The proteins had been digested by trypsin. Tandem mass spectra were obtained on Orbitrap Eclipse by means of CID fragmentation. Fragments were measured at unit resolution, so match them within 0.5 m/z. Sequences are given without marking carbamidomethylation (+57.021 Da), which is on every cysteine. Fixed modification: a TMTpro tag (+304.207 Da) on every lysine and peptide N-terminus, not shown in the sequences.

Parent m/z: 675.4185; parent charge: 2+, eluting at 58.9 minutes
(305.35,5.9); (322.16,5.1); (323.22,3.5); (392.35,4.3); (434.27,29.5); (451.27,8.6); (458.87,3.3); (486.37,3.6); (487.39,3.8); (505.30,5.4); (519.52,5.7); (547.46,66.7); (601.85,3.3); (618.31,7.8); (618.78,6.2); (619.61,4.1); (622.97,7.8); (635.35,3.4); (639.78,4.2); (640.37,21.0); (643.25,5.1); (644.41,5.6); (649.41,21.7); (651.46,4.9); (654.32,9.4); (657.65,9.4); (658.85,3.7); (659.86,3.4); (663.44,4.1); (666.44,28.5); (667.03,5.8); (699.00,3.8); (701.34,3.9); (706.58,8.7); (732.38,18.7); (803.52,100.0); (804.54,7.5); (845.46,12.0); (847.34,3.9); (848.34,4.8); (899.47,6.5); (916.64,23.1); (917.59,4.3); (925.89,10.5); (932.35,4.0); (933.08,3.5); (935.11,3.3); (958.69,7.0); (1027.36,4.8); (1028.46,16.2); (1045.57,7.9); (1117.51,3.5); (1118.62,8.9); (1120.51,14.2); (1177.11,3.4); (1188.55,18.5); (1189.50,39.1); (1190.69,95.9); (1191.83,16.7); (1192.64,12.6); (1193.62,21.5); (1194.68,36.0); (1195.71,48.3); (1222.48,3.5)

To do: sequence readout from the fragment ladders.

From precursor m/z 675.4185 and charge 2+, the neutral mass comes to 1348.822 Da.

Take water plus a proton (19.018) as the start and read the y series from the C-terminus:
y1 451.27: +432.25 = K(+304.21)
y3 649.41: +198.14 = a gap, perhaps P + T, or V + V
y4 706.58: +57.17 = G
y5 803.52: +96.94 = P
y6 916.64: +113.12 = L/I
Remainder from the last y ion to MH+: 433.19 = E with the terminal +304.21

The b ladder begins at 1.007 (a proton) and is read from the N-terminus:
b1 434.27: +433.26 = E with the terminal +304.21
b2 547.46: +113.19 = L/I
b3 644.41: +96.95 = P
b4 701.34: +56.93 = G
Beyond the last b ion, up to the whole peptide (MH+, less water): 630.48 = a stretch of undetermined residues

Partial sequence: ELPG[gap 198.14]K. I and L are not distinguished.

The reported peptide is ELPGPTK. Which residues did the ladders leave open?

198.14 Da is PT, whose residues add up to 198.100.
Peptide mass: 1348.821 Da (calculated).

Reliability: 95%
Ions assigned: b1 (434.27), y1 (451.27), y6(2+) (458.87), b2 (547.46), b3 (644.41), y3 (649.41), prec-18(2+) (666.44), b4 (701.34), y4 (706.58), y5 (803.52), y5+i (804.54), y6 (916.64), y6+i (917.59)